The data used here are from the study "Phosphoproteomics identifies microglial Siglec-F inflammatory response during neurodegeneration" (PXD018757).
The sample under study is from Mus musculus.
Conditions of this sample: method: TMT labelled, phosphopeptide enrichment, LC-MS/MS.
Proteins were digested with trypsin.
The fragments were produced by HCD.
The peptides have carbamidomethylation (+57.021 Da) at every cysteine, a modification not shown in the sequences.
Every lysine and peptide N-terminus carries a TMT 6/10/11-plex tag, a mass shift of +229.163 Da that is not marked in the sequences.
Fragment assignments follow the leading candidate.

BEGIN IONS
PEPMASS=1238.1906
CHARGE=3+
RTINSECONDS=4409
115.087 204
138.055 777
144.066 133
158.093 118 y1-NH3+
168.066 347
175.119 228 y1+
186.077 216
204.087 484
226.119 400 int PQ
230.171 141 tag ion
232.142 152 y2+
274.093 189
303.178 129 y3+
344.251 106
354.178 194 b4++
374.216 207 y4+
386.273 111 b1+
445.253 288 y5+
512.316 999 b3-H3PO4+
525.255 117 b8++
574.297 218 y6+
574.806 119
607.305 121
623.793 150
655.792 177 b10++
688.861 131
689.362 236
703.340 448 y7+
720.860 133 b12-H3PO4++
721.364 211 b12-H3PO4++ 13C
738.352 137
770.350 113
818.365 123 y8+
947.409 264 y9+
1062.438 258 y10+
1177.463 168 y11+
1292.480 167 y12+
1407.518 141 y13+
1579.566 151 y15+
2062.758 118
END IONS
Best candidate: RGS(ph)PGGVEM(ox)NVELPQQEGDDDDDEDEEAAAGR - 0.99
PTMs: phosphorylation on S3 and oxidation on M9 | Monoisotopic mass: 3711.5319 Da | Precursor error: +4.9 ppm | Share of listed intensity explained: 61% | Backbone bonds with an ion: 18 of 31 | Protein: BLOC-1-related complex subunit 6 (Borcs6, Q9D6W8) | Protein's organism: Mus musculus